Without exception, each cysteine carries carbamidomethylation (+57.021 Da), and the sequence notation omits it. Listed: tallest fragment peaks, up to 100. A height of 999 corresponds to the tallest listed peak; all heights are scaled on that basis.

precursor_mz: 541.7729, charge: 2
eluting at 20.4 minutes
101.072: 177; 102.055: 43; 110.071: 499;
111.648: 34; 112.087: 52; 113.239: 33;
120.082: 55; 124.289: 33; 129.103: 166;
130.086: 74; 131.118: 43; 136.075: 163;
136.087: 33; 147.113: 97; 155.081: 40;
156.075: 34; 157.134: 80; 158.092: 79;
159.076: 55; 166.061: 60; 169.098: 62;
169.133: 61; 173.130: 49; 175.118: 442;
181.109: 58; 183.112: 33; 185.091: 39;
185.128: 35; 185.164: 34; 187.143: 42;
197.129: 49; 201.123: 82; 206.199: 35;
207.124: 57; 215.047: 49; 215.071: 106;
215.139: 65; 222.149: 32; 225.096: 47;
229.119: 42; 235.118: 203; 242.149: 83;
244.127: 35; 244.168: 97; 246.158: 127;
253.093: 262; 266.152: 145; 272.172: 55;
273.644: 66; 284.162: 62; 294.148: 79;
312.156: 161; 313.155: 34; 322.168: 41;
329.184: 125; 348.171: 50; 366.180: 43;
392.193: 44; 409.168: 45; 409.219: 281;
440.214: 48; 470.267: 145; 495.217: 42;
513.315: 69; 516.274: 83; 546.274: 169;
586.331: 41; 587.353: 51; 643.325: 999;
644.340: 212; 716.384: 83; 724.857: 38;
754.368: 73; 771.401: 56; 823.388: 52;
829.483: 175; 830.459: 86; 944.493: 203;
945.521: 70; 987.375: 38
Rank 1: (-17.03)-QSLQPHYAR
Confidence: confident, 99%
Monoisotopic mass: 1081.5305 Da | Error: +0.7 ppm | Backbone bonds with an ion: 6 of 8 | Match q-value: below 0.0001 | Protein match: Cyclopropane mycolic acid synthase MmaA2 (mmaA2, Q79FX6) | Position in protein: 226-234 | Species: Mycobacterium tuberculosis | Observed mass: 1081.531 Da | Order not fixed by the main ion series: Q1-L3
What each peak is: 101.072 is immonium Q, 110.071 is immonium H, 112.087 is immonium R-NH3, 136.075 is immonium Y, 158.092 is y1-NH3, 173.130 is SL-CO internal, 175.118 is y1, 183.112 is SL-H2O internal, 201.123 is SL internal, 207.124 is PH-CO internal, 235.118 is PH internal, 242.149 is LQ internal, 246.158 is y2, 273.644 is y4(2+), 284.162 is a3, 294.148 is b3-H2O, 312.156 is b3, 322.168 is y5(2+), 329.184 is SLQ internal, 392.193 is y3-NH3, 409.219 is y3, 440.214 is b4, 546.274 is y4, 643.325 is y5, 754.368 is y6-NH3, 771.401 is y6

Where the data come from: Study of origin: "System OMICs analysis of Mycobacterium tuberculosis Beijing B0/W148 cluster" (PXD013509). This sample is of Mycobacterium tuberculosis origin. Recorded for this sample: material: cells; medium: Middlebrook 7H9 with OADC; extract: whole-cell lysate, in-gel trypsin digest. The proteins underwent trypsin digestion. The data come from Q Exactive.